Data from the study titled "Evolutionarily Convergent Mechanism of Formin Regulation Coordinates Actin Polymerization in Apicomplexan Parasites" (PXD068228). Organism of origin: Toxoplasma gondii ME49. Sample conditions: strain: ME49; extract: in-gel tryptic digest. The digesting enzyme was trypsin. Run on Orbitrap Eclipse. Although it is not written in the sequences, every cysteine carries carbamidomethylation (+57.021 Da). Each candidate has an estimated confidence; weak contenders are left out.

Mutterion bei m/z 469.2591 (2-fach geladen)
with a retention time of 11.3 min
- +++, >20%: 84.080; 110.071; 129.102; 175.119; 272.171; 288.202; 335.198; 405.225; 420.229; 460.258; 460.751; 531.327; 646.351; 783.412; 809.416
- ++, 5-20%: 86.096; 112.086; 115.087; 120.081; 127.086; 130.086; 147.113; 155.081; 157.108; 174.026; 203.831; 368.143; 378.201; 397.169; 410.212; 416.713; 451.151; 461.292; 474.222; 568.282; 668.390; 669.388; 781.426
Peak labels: y(1) (175.119); y(2) (288.202); y(4) (531.327); y(5) (646.351); y(6) (809.416); y(1)-H2O (157.108); immonium K-NH3 (84.080); immonium L/I (86.096); immonium R-NH3 (112.086)
Top hit: KYDKDLR, probability 0.99
PTMs: none
Chemical formula: C41H68N12O13
Monoisotopic mass: 936.5029 Da
Backbone bonds with an ion: 5 of 6
Precursor neutral mass: 936.504 Da